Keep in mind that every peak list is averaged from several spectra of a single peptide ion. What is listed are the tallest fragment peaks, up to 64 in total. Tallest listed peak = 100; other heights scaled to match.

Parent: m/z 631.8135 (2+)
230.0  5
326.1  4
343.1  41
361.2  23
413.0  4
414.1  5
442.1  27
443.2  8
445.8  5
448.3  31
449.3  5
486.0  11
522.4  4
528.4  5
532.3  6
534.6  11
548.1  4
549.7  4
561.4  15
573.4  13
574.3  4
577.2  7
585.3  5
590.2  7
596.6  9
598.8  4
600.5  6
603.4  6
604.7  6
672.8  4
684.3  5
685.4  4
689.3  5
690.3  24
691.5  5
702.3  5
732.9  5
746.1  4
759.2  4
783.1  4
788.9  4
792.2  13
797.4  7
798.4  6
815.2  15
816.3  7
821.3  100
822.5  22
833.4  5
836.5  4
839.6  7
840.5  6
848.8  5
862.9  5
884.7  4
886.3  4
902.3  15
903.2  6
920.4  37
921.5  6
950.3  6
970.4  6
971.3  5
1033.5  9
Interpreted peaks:
b(2): 230.0
b(3)-17: 326.1
b(3): 343.1
y(2): 361.2
a(4): 414.1
b(4): 442.1
b(4)+i: 443.2
y(3): 448.3
y(3)+i: 449.3
y(4): 561.4
b(5): 573.4
b(5)+i: 574.3
b(6)-18: 684.3
y(5): 690.3
b(6): 702.3
b(7)-18: 797.4
b(7): 815.2
b(7)+i: 816.3
y(6): 821.3
b(8): 902.3
b(8)+i: 903.2
y(7): 920.4
y(7)+i: 921.5
y(8): 1033.5
Peptide: NDLVMEISWR
Confidence: 0.99
PTMs: none
Theoretical neutral mass: 1261.6125 Da
Share of listed intensity explained: 63%
Cleavages seen: 7 of 9
Protein's organism: Schizosaccharomyces pombe
Order taken from the database: N1-D2, W9-R10

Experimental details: The sample was obtained from Schizosaccharomyces pombe. Method used for fragmentation: CID. Low-resolution MS/MS; allow 0.5 m/z on fragment masses.